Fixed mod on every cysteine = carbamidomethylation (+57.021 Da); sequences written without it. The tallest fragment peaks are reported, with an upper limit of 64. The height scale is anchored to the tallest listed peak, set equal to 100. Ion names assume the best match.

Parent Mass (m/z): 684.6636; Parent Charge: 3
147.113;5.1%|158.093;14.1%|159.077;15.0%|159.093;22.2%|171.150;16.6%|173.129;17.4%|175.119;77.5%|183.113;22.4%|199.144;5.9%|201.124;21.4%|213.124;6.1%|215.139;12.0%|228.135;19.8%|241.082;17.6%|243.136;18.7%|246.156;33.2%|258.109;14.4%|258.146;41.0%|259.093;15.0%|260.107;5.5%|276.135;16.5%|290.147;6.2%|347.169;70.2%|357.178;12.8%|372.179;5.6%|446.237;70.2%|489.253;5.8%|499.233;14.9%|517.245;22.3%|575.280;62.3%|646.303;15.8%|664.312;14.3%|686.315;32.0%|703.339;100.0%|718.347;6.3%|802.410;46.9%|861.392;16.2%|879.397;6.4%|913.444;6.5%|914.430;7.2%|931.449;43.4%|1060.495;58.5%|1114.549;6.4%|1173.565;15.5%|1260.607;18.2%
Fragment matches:
- 158.093: y1-NH3
- 159.077: b2
- 173.129: internal SL-CO
- 175.119: y1
- 183.113: internal SL-H2O
- 201.124: internal SL
- 215.139: internal LE-CO
- 228.135: internal VQ
- 241.082: internal EE-H2O
- 243.136: internal LE
- 258.109: internal QE
- 258.146: b3
- 259.093: internal EE
- 260.107: internal MGA
- 276.135: internal FQ
- 290.147: y2
- 347.169: y3
- 357.178: internal EVQ
- 372.179: internal LEE
- 446.237: y4
- 489.253: a6
- 499.233: b6-H2O
- 517.245: b6
- 575.280: y5
- 646.303: b7-H2O
- 664.312: b7
- 686.315: y6-NH3
- 703.339: y6
- 802.410: y7
- 861.392: b9-H2O
- 913.444: y8-H2O
- 914.430: y8-NH3
- 931.449: y8
- 1060.495: y9
- 1260.607: y11
Likeliest peptide: TGVMGAFQSLEEVQEVGDR [99%]
Formula: C86H138N24O32S | Mass error: +2.9 ppm | Explained intensity: 89% | Bonds covered: 14 of 18 | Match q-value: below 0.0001 | Measured neutral mass: 2050.969 Da | Order not fixed by the main ion series: T1-G2, M4-A6, S9-L10

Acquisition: Sample source (organism): Toxoplasma gondii RH. Tachyzoites grown in HFF with 160 µM biotin for 18 h, lysed in RIPA; streptavidin magnetic bead capture, stringent washes, on-bead trypsin digestion; nanoLC-MS/MS on CSH C18 (2 h gradient), Q Exactive HF. The sample: strain: RH; material: tachyzoites (purified from human foreskin fibroblasts); treatment: biotin 160 µM; time: 18 h; medium: D10 medium on human foreskin fibroblasts; extract: streptavidin pull-down of biotinylated proteins, on-bead trypsin digest. Protein digestion was performed with trypsin.